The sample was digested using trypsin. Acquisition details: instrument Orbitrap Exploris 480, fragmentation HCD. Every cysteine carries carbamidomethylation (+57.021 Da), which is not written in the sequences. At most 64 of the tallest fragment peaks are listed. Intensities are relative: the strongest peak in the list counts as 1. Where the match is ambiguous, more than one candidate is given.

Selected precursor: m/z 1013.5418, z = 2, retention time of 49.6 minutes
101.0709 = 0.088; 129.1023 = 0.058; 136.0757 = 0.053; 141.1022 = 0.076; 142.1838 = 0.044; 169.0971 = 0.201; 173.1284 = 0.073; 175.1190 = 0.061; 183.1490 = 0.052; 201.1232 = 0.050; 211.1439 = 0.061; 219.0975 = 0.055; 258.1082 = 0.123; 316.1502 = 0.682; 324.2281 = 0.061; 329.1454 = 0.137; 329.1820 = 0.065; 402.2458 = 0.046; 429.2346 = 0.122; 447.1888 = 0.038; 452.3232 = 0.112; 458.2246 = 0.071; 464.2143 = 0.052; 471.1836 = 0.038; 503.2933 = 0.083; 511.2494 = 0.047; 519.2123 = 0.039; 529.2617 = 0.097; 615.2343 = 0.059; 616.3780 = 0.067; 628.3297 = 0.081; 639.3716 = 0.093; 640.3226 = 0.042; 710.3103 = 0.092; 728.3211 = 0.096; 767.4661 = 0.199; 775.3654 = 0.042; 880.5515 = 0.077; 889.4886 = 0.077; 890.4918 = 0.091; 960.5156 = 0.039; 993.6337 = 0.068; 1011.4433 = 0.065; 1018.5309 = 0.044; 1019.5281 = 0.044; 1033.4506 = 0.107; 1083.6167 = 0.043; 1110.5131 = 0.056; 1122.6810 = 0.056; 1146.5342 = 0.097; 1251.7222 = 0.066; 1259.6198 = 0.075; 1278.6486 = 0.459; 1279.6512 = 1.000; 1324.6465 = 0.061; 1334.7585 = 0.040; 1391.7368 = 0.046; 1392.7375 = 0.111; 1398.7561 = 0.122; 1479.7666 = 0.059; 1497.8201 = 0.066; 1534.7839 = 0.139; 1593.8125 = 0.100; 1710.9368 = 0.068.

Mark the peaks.
316.1502: y3
767.4661: y7
329.1454: int(QEA)
429.2346: y4
1398.7561: y12
452.3232: int(IIKP)
1033.4506: b9
1146.5342: b10
529.2617: b5
639.3716: y6
101.0709: Q immonium
628.3297: b6
880.5515: y8
1259.6198: b11
173.1284: a2
458.2246: b4
993.6337: y9
1710.9368: b15
1251.7222: y11
1497.8201: y13
329.1820: b3
324.2281: int(PIL)
1122.6810: y10
219.0975: y2
201.1232: b2
511.2494: b5-H2O
775.3654: b7
1334.7585: y12-CH4SO
519.2123: int(M[Oxidation]EEI)
447.1888: int(EAVM[Oxidation])

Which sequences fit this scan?
SLQEAVM[Oxidation]EEIIKPILPAE 0.99

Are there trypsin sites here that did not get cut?
Count: 0.

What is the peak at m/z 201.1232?
Ion: b2. m/z: 201.1232. Corresponds to the first 2 residues (SL), charge 1+.